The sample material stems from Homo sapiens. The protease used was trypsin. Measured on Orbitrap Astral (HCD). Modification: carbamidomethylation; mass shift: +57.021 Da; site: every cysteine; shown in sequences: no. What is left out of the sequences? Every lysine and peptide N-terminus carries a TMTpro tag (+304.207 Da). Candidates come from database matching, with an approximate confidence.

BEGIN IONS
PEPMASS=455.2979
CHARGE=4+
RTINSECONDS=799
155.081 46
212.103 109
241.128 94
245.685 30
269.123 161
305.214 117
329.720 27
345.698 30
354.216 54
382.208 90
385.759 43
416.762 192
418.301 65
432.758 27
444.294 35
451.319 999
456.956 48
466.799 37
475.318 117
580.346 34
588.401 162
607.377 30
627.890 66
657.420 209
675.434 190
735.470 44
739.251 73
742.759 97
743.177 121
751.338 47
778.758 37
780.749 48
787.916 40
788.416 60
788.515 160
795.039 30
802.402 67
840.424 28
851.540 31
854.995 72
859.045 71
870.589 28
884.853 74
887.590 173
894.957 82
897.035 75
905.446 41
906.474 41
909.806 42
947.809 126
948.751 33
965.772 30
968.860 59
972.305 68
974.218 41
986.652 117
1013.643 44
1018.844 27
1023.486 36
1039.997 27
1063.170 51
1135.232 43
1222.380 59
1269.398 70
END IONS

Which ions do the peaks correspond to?
451.319 y1 +K
735.470 y5
416.762 y6++ +P
418.301 b1 +L
475.318 b2 +G
588.401 b3 +L
675.434 b4 +S
788.515 b5 +L
887.590 b6 +V
986.652 b7 +V
607.377 y10-NH3++
657.420 b4-H2O
155.081 internal PG
212.103 internal PGG
269.123 internal PGGG
382.208 internal PGGGI
305.214 tag ion

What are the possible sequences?
#1 LGLSLVVPGGGIK, firm

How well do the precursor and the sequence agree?
The deviation from the calculated m/z of 455.2982 is -0.6 ppm.

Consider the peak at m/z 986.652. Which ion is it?
Identity of m/z 986.652: b7 - the first 7 residues (LGLSLVV), charge 1+.

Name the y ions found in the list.
y1, y5 and y6.